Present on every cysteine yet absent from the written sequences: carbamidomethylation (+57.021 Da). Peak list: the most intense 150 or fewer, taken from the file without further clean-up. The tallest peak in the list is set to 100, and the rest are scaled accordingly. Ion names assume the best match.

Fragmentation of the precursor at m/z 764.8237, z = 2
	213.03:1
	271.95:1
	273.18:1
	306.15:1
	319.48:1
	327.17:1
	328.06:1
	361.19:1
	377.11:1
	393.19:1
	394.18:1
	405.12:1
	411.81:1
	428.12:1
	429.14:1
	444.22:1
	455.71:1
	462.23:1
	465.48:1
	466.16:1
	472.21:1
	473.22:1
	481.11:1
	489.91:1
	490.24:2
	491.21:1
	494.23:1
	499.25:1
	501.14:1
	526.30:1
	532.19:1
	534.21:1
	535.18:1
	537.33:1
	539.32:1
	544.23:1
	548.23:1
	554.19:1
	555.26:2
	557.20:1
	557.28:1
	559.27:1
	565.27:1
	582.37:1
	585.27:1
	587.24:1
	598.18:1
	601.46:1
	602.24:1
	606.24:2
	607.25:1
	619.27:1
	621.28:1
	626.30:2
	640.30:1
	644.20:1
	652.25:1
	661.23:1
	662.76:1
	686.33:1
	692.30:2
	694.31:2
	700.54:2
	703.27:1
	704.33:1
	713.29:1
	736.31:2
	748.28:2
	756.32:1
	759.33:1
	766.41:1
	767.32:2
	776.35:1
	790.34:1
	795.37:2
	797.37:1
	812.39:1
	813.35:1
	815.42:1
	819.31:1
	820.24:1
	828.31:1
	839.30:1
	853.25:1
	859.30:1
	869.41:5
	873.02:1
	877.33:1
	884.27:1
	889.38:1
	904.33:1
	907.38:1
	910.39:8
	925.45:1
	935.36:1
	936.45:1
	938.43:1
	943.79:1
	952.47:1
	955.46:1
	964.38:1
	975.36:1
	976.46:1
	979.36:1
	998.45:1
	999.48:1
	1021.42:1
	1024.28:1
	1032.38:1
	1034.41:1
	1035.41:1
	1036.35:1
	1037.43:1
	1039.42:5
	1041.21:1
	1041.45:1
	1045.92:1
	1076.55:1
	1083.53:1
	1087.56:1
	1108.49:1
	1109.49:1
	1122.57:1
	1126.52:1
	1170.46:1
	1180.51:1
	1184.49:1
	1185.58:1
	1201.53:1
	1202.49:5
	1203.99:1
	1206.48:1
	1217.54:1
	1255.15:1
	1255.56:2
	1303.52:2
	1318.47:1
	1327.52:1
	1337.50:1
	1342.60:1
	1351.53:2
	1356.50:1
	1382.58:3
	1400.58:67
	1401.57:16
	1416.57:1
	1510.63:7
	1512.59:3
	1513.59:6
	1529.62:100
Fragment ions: 306.15: y2, 393.19: y3, 494.23: y4, 565.27: y5, 694.31: y6, 795.37: y7, 910.39: y8, 1039.42: y9, 1202.49: y10, 1303.52: y11, 1400.58: y12, 736.31: y13(2+), 327.17: b4, 619.27: b6, 964.38: b9, 1021.42: y9-H2O, 1184.49: y10-H2O, 1382.58: y12-H2O, 472.21: b5-H2O, 756.32: precursor-NH3(2+), 606.24: internal-PTYED, 607.25: internal-PTYED 13C
Top hit: GAPTYEDTEATSMR, firm
Modified residues: none
Elemental formula: C62H97N17O26S
Monoisotopic mass: 1527.6511 Da
Error: -12.0 ppm
Matched intensity: 34%
Bond coverage: 12 of 13
Protein match: Acetyltransferase component of pyruvate dehydrogenase complex (PDIGIT_LOCUS283, A0A9W4U2Q0)
Species: Periconia digitata
Specificity: one end was not made by the enzyme
Order not shown by the fragments: M13-R14

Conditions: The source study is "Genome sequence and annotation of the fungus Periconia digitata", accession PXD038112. The analysed material came from Periconia digitata. Sample details: strain: Y3 (CNCM I-4278); material: mycelium. Cleaved with trypsin. Run on timsTOF Pro.